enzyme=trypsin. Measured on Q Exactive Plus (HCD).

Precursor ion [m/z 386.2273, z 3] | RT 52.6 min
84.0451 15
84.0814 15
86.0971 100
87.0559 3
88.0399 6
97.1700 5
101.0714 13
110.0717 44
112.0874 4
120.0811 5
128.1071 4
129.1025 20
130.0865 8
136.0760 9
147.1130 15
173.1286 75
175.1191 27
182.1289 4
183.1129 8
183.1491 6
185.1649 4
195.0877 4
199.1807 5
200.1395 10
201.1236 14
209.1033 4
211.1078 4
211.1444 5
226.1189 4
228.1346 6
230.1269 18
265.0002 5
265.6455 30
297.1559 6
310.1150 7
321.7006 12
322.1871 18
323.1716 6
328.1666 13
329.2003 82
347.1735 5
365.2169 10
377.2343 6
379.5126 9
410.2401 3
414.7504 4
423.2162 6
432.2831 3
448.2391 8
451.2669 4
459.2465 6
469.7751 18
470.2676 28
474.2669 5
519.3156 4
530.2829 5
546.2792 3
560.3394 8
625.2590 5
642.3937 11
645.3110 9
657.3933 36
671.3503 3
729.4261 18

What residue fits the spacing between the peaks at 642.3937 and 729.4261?
Gap: 87.0324 | Match: serine (S) | Residue mass: 87.0320

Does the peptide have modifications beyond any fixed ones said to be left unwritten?
None to report.

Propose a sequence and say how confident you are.
TVQVSPIREK
ID confidence: very high
Not ruled out: none close

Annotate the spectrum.
imm L/I at 86.10, a2 at 173.13, y8-NH3²⁺ at 470.27, y1-H2O at 129.10, y6 at 729.43, y8-H2O²⁺ at 469.78, imm K-NH3 at 84.08, y1 at 147.11, imm E-H2O at 84.05, b2 at 201.12, imm Q at 101.07, y5²⁺ at 321.70, y5 at 642.39, y6²⁺ at 365.22, b2-H2O at 183.11, y1-NH3 at 130.09, y7²⁺ at 414.75, imm R-NH3 at 112.09, b4-H2O at 410.24
Probably mixed in: DGHSLDAHFR (3+), giving y1 at 175.12, b3 at 310.12, y2 at 322.19, y3 at 459.25, y4 at 530.28, b6 at 625.26, y5 at 645.31